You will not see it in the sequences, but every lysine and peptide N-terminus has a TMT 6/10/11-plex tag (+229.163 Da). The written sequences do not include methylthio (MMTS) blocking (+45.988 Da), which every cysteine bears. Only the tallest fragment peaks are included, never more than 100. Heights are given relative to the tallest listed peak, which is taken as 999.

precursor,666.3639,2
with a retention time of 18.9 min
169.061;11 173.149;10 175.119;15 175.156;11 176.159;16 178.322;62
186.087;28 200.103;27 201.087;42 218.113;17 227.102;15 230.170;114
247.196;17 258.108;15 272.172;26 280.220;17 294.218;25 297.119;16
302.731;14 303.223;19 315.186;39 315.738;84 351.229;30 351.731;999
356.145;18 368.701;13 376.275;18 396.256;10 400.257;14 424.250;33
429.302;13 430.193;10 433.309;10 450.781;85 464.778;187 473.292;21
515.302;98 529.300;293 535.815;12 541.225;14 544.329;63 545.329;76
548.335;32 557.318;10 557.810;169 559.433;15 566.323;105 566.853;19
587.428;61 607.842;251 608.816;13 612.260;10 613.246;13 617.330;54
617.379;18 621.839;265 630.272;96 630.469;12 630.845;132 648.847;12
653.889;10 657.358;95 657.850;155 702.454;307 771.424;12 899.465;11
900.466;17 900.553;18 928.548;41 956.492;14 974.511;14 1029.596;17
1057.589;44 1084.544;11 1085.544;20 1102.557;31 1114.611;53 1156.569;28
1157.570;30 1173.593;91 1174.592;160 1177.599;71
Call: KDPEEGQA - 0.99
Modified residues: only the fixed ones
Monoisotopic mass: 1330.7134 Da
Error: -0.1 ppm
Explained intensity: 40%
Backbone bonds with an ion: 6 of 7
Observed mass: 1330.713 Da
Order taken from the database: P3-E4
Peak annotations: y2-18 (200.10), y2-17 (201.09), y2 (218.11), cleaved tag (230.17), y3-17 (258.11), int. PEE (356.15), b4^2+ (464.78), b5^2+ (529.30), int. PEEGQ (541.23), b6^2+ (557.81), a1 (559.43), b1 (587.43), y6-18 (612.26), y6-17 (613.25), b7^2+ (621.84), y6 (630.27), precursor-18^2+ (657.36), precursor-17^2+ (657.85), b2 (702.45), a4 (900.55), b4 (928.55), a5 (1029.60), b5 (1057.59), b6 (1114.61)

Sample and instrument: The sample derives from Mus musculus. Recorded for this sample: strain: C57BL/6J; material: quadriceps muscle; extract: TiO2 phosphopeptide enrichment (acetyl-lysine flow-through); sex: male; mixed groups: young, aged, aged + Corylin, pooled reference. The proteins were cleaved with trypsin. Run on Orbitrap Fusion Lumos.